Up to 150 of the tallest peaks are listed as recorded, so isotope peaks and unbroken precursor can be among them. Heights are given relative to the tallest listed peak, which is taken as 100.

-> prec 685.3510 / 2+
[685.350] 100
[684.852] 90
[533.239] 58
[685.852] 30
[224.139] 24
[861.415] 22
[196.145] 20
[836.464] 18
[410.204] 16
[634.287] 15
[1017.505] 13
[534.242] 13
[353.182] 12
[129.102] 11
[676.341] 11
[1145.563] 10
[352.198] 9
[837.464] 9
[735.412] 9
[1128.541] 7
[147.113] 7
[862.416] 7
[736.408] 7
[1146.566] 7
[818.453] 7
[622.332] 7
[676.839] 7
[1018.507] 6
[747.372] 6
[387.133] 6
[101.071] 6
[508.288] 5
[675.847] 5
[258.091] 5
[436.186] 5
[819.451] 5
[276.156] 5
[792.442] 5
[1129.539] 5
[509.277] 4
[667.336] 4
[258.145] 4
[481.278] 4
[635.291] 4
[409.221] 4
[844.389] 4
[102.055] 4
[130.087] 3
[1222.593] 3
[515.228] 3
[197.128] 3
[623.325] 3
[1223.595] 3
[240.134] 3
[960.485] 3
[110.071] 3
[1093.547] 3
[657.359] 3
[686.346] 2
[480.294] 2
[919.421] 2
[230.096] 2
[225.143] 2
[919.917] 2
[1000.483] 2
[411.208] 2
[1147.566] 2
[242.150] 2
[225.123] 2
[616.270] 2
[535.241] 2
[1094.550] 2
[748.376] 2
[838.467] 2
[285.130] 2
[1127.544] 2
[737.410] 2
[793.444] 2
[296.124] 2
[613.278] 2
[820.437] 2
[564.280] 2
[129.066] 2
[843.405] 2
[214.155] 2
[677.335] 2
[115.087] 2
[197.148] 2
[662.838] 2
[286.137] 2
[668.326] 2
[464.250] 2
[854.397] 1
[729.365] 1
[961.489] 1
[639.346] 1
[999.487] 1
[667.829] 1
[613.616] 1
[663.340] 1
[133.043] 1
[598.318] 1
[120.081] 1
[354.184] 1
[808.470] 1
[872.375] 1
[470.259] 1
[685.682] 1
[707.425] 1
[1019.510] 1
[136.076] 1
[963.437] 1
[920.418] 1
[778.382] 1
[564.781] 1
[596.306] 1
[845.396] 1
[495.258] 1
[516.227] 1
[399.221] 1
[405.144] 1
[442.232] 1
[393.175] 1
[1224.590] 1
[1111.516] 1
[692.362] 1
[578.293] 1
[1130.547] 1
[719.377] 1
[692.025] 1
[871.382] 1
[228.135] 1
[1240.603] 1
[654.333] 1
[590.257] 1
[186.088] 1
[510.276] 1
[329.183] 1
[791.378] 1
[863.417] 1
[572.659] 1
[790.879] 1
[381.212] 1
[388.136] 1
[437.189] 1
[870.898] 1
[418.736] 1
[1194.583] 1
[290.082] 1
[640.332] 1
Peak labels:
- 533.239: y4+
- 861.415: y7+
- 410.204: b4+
- 634.287: y5+
- 1017.505: y9+
- 534.242: y4+ isotope
- 353.182: b3+
- 129.102: y1-H2O+
- 676.341: precursor-H2O++
- 1145.563: y10+
- 1128.541: y10-NH3+
- 147.113: y1+
- 862.416: y7+ isotope
- 1146.566: y10+ isotope
- 676.839: precursor-H2O++ isotope
- 1018.507: y9+ isotope
- 747.372: y6+
- 387.133: internal PC(+57.02)E
- 101.071: imm Q
- 258.091: internal PC(+57.02)
- 436.186: y3+
- 276.156: y2+
- 1129.539: y10-NH3+ isotope
- 509.277: b5+
- 258.145: y2-H2O+
- 481.278: a5+
- 635.291: y5+ isotope
- 844.389: y7-NH3+
- 102.055: imm E
- 130.087: y1-NH3+
- 515.228: y4-H2O+
- 197.128: a2+
- 960.485: y8+
- 230.096: internal PC(+57.02)-CO
- 1000.483: y9-NH3+
- 411.208: b4+ isotope
- 1147.566: y10+ 2nd isotope
- 242.150: internal LQ
- 225.123: b2+
- 535.241: y4+ 2nd isotope
- 748.376: y6+ isotope
- 1127.544: y10-H2O+
- 564.280: y10-H2O++
- 843.405: y7-H2O+
- 214.155: internal LQ-CO
- 729.365: y6-H2O+
- 961.489: y8+ isotope
- 999.487: y9-H2O+
- 133.043: imm C(cam)
- 354.184: b3+ isotope
- 1019.510: y9+ 2nd isotope
- 564.781: y10-H2O++ isotope
- 845.396: y7-NH3+ isotope
- 516.227: y4-H2O+ isotope
- 393.175: b4-NH3+
- 1130.547: y10-NH3+ 2nd isotope
- 719.377: b7-NH3+
- 228.135: internal NL
- 186.088: internal QG
- 510.276: b5+ isotope
- 329.183: internal NLT
- 863.417: y7+ 2nd isotope
- 388.136: internal PC(+57.02)E isotope
- 437.189: y3+ isotope
- 290.082: internal C(+57.02)E
Peptide matches:
1. (-17.03)-QLQGVNLTPC(+57.02)EK	90%
PTMs: cyclisation to pyroglutamate on the N-terminus and carbamidomethylation on C10 | Chemical formula: C58H96N16O20S | Precursor mass error: +12.2 ppm | Neutral mass: 1368.687 Da

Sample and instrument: The proteins were cleaved with trypsin. Precursors were fragmented using HCD; instrument: Orbitrap Exploris 480.